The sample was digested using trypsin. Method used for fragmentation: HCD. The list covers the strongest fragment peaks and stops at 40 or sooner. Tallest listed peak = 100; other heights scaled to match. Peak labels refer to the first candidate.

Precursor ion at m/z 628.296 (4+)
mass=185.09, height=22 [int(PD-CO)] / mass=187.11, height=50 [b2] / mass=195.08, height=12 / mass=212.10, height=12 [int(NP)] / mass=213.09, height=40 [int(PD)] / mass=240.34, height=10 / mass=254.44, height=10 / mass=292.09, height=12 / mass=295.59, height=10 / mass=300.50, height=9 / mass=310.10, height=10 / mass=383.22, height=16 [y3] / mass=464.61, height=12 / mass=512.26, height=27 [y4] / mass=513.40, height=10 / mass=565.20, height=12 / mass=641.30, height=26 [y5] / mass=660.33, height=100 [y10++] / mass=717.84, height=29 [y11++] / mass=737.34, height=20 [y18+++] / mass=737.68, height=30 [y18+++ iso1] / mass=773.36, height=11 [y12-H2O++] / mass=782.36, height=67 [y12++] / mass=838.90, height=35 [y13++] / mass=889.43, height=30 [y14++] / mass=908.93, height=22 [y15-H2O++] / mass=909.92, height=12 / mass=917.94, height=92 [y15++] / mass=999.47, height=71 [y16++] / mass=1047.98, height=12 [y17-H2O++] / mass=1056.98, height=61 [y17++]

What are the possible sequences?
SVNPDYGTIEDFRDFLEEAHR, confident

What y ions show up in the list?
y3, y4, y5, y10, y11, y12, y13, y14, y15, y16, y17 and y18.

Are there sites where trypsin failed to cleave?
After R13; 1 in total.